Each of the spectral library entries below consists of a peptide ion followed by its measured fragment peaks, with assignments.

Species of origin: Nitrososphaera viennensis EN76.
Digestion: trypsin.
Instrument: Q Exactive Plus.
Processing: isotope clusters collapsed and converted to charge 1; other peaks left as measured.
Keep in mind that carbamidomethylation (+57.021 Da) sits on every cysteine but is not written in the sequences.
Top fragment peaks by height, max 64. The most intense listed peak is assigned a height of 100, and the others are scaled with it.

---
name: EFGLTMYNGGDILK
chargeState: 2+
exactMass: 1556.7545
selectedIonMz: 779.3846
mz: [120.081, 129.102, 130.086, 136.076, 143.118, 147.113, 157.097, 171.112, 173.129, 186.091, 201.123, 204.101, 205.100, 215.139, 223.008, 223.027, 231.113, 233.095, 242.187, 249.123, 254.149, 259.107, 260.197, 272.160, 277.118, 288.135, 309.192, 316.128, 334.140, 343.164, 344.121, 346.180, 373.282, 401.218, 419.177, 419.227, 429.213, 457.205, 485.237, 486.230, 488.310, 490.156, 512.251, 530.263, 545.331, 567.294, 592.282, 602.352, 638.224, 643.291, 661.302, 699.370, 716.396, 739.269, 817.330, 852.359, 879.457, 965.448, 1010.497, 1094.527, 1102.873, 1111.546, 1224.626, 1281.650]
intensity: [18, 11, 7, 7, 13, 15, 3, 6, 2, 3, 3, 2, 12, 8, 2, 2, 25, 8, 2, 67, 12, 63, 14, 12, 13, 22, 2, 15, 46, 3, 7, 1, 9, 18, 1, 12, 10, 4, 1, 2, 1, 2, 24, 25, 5, 2, 1, 19, 3, 2, 1, 2, 32, 2, 2, 2, 73, 1, 62, 3, 1, 100, 4, 37]
annotation: ["imm. F", "y1-H2O", "y1-NH3", "imm. Y", "int GL-CO", "y1", null, "int GL", null, null, null, null, "int TM-CO", "int LT", null, null, null, "int TM", "y2-H2O", "a2", "int GLT-H2O", "b2-H2O", "y2", "int GLT", "b2", null, null, "b3-H2O", "b3", "int GGDI", "int NGGD", "int LTM", "y3", null, null, "int FGLT", "b4-H2O", null, null, null, "y4", null, null, "b5-H2O", "y5", null, null, "y6", null, null, "b6-H2O", "y7-NH3", "y7", null, null, null, "y8", null, "y9", "y10-NH3", null, "y10", "y11", "y12"]
Certainty: high, 99%